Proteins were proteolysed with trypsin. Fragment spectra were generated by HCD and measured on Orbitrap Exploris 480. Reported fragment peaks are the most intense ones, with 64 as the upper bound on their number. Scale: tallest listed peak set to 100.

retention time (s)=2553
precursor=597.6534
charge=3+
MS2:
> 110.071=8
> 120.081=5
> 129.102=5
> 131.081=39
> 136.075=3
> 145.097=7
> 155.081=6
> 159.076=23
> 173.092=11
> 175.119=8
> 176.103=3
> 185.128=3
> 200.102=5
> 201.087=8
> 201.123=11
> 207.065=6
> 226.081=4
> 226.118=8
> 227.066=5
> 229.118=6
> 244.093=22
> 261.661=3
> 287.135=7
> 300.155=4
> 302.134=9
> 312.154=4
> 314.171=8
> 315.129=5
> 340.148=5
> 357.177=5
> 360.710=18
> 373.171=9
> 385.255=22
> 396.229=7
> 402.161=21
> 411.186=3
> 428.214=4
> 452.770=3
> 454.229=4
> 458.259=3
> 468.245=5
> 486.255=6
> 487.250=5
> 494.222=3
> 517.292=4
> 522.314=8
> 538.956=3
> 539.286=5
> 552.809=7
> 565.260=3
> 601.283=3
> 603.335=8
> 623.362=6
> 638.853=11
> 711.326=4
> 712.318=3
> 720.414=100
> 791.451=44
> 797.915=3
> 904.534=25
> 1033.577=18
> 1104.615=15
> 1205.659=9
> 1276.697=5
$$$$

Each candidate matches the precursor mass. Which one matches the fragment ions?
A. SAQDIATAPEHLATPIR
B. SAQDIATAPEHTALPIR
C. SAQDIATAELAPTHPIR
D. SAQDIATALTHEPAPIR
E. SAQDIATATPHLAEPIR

The answer is C, SAQDIATAELAPTHPIR.

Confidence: 99%
Peak assignments:
- Imm-H, 110.071
- a2, 131.081
- int(AT-CO), 145.097
- int(AT-H2O), 155.081
- b2, 159.076
- int(AT), 173.092
- y1, 175.119
- int(IA), 185.128
- int(AQ), 200.102
- int(AE), 201.087
- int(DI-CO), 201.123
- int(DI), 229.118
- int(QD), 244.093
- y4^2+, 261.661
- b3, 287.135
- int(DIA), 300.155
- int(TAE), 302.134
- int(AEL), 314.171
- int(AQD), 315.129
- int(QDI), 357.177
- y6^2+, 360.710
- int(ATAE), 373.171
- y3, 385.255
- y7^2+, 396.229
- b4, 402.161
- int(AQDI), 428.214
- y8^2+, 452.770
- y9^2+, 517.292
- y4, 522.314
- y10^2+, 552.809
- y11^2+, 603.335
- y5, 623.362
- y12^2+, 638.853
- y6, 720.414
- y7, 791.451
- y8, 904.534
- y9, 1033.577
- y10, 1104.615
- y11, 1205.659
- y12, 1276.697